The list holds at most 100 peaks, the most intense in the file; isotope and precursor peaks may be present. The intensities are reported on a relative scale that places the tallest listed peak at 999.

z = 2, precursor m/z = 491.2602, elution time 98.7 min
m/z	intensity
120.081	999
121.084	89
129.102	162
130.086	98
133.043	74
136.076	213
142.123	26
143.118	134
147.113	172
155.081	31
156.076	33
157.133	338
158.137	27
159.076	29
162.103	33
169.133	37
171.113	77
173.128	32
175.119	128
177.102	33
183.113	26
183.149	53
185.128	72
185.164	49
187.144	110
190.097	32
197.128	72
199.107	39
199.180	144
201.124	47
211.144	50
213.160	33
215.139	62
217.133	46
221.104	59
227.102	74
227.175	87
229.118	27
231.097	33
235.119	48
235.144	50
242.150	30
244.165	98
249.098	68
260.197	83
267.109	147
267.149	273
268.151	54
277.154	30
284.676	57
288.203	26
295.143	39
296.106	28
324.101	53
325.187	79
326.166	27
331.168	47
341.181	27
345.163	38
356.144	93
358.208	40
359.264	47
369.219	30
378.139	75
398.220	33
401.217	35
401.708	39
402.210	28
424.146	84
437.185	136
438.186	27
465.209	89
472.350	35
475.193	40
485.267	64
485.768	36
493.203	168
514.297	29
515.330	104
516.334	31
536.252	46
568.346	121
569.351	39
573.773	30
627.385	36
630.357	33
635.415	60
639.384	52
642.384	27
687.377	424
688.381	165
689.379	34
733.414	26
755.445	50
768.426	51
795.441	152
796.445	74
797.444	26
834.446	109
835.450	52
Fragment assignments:
- y1 +R, 175.119
- y2 +L, 288.203
- y4 +QV, 515.330
- y5 +D, 630.357
- y6 +G, 687.377
- y7 +F, 834.446
- b2 +FF, 295.143
- a2, 267.149
- Imm-F, 120.081
- Imm-F 13C, 121.084
- a2 13C, 268.151
- y4 13C, 516.334
- y6 13C, 688.381
- y6 13C2, 689.379
- y7 13C, 835.450
Plausible peptides:
- FFGDQVLR 0.99
Elemental formula: C46H68N12O12
Calculated mass: 980.5080 Da
Error: -2.2 ppm
Bond coverage: 6 of 7
Protein's organism: Homo sapiens
Precursor neutral mass: 980.506 Da
Stretches of unproven order: Q5-V6

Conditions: Material from Homo sapiens was analysed. Enzymatic digestion was performed using trypsin. Fragmented by HCD.